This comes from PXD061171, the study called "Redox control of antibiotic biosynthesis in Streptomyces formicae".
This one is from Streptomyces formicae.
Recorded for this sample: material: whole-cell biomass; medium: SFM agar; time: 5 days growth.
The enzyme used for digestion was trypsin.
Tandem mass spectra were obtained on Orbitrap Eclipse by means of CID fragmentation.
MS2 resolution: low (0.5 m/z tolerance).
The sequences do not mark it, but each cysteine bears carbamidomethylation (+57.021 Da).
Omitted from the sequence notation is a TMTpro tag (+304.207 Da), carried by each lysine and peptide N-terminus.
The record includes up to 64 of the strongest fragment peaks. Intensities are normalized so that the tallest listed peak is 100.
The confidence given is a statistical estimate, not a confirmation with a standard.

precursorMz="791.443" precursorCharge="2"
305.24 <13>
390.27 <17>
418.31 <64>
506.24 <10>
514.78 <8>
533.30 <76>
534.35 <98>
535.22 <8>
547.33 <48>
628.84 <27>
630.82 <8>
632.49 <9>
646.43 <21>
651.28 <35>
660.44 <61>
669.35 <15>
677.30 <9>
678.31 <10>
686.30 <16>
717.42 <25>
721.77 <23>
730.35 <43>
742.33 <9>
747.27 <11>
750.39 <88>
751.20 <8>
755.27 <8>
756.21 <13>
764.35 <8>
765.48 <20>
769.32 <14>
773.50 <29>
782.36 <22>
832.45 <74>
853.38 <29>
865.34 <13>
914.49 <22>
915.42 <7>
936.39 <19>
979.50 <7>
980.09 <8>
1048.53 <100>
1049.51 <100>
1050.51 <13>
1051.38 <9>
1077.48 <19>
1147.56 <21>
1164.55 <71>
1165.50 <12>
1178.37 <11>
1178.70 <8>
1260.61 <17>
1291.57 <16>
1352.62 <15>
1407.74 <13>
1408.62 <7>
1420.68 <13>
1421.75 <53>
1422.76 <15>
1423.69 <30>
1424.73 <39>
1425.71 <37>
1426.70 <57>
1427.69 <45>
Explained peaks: y2-NH3 at 305.24, a1 at 390.27, b1 at 418.31, b2 at 533.30, y4 at 534.35, y4 13C at 535.22, b3 at 646.43, b4 at 717.42, y6 at 750.39, y6 13C at 751.20, parent-H2O 2+ at 782.36, b5 at 832.45, y7 at 865.34, y8 at 936.39, b7 at 1048.53, y9 at 1049.51, y9 13C at 1050.51, b8 at 1147.56, y10 at 1164.55, y10 13C at 1165.50, b9 at 1260.61, b10 at 1407.74, b10 13C at 1408.62
Interpretation: IDLADTDVIFR, 99%
Mods: only the fixed ones
Backbone bonds with an ion: 9 of 10
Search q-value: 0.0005
From protein: Vitamin B12 ABC transporter, B12-binding component BtuF (KY5_3634, A0A291QAK3)
Precursor neutral mass: 1580.871 Da
Order not shown by the fragments: T6-D7